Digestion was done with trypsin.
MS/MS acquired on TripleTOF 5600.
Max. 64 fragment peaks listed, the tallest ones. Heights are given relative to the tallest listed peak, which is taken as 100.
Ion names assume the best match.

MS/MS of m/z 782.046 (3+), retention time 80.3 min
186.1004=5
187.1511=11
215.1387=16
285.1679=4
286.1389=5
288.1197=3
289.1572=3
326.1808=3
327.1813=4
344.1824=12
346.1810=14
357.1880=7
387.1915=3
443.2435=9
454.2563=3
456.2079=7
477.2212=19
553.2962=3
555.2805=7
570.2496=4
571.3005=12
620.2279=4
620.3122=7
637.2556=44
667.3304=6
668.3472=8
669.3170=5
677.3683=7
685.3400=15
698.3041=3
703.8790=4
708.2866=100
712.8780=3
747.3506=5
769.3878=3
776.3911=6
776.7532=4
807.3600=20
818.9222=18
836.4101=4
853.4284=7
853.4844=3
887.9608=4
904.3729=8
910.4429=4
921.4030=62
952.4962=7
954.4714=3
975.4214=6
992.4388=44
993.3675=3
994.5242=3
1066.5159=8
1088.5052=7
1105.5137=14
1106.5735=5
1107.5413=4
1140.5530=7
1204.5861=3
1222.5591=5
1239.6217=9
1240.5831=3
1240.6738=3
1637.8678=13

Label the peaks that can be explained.
215.1387 [b2] | 286.1389 [int(GEV)] | 288.1197 [int(TGE)] | 289.1572 [y2] | 344.1824 [b3] | 346.1810 [y3] | 443.2435 [b4] | 456.2079 [int(PATGE)] | 477.2212 [y4] | 553.2962 [b5-H2O] | 571.3005 [b5] | 620.2279 [y5-NH3] | 637.2556 [y5] | 667.3304 [y12^2+] | 685.3400 [b6] | 708.2866 [y6] | 807.3600 [y7] | 836.4101 [b8-NH3] | 853.4284 [b8] | 904.3729 [y8-NH3] | 921.4030 [y8] | 954.4714 [b9] | 975.4214 [y9-NH3] | 992.4388 [y9] | 1088.5052 [y10-NH3] | 1105.5137 [y10] | 1140.5530 [b11] | 1204.5861 [y11] | 1239.6217 [b12]

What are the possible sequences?
- TIEVQNPATGEVLANVAC[Carbamidomethyl]MGNR, probability 90%

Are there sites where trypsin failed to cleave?
No.